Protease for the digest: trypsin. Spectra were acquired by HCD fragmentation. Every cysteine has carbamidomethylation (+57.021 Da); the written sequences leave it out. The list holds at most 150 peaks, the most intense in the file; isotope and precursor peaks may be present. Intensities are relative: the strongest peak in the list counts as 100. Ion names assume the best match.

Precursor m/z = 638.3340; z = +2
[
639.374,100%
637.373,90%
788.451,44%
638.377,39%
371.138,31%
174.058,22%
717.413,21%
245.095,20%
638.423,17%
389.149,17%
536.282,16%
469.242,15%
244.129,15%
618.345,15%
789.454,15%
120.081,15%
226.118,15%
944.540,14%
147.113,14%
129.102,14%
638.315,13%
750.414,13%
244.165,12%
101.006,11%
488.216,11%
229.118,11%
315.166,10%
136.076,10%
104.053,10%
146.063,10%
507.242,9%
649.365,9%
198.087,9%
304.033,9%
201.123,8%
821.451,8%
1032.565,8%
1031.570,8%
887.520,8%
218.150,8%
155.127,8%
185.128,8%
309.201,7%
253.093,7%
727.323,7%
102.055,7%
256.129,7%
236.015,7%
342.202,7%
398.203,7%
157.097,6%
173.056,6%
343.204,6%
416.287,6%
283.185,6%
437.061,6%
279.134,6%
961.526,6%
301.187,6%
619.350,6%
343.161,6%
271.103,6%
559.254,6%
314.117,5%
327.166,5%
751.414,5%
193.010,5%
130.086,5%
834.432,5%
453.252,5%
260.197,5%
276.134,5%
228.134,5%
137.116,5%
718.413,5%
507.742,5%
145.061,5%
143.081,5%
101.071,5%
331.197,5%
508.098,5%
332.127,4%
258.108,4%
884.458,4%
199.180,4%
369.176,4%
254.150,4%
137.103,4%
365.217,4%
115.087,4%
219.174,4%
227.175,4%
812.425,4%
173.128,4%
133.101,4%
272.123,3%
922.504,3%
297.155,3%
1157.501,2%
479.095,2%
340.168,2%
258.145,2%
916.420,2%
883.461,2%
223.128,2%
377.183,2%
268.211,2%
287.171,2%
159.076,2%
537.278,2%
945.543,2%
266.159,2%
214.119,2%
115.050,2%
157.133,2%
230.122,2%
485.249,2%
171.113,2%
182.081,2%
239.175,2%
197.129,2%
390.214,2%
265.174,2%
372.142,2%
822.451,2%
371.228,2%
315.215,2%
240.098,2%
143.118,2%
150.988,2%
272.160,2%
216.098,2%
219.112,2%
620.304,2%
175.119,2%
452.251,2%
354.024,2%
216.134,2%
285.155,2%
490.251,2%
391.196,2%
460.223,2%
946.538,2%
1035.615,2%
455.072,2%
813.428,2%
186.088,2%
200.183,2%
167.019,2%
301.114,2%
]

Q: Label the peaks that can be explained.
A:
* 104.053 = imm M
* 129.102 = y1-H2O
* 130.086 = y1-NH3
* 146.063 = a1
* 147.113 = y1
* 174.058 = b1
* 198.087 = internal ASG-H2O
* 216.098 = internal ASG
* 226.118 = internal SGV-H2O
* 228.134 = internal GVA
* 244.129 = internal SGV
* 245.095 = b2
* 258.145 = internal AVS
* 260.197 = y2
* 272.123 = internal DGV
* 314.117 = b3-H2O
* 315.166 = internal ASGV
* 332.127 = b3
* 371.138 = b4-H2O
* 372.142 = b4-H2O iso1
* 389.149 = b4
* 416.287 = y4
* 460.223 = a5
* 488.216 = b5
* 559.254 = b6
* 618.345 = y6
* 619.350 = y6 iso1
* 717.413 = y7
* 718.413 = y7 iso1
* 788.451 = y8
* 789.454 = y8 iso1
* 887.520 = y9
* 944.540 = y10
* 945.543 = y10 iso1
* 946.538 = y10 iso2
* 1031.570 = y11
* 1032.565 = y11 iso1

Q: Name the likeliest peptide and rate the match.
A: [Acetyl]-MASGVAVSDGVIK (secure, 99%)

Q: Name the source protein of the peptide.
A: Cofilin-1 (CFL1, P23528), residues 1 to 13.

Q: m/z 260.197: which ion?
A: The annotation at m/z 260.197 is y2, which stands for the last 2 residues (IK), charge 1+.

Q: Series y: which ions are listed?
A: y1, y2, y4, y6, y7, y8, y9, y10 and y11.

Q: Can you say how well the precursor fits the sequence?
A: The m/z should be 638.3343 in theory, so the error is -0.5 ppm.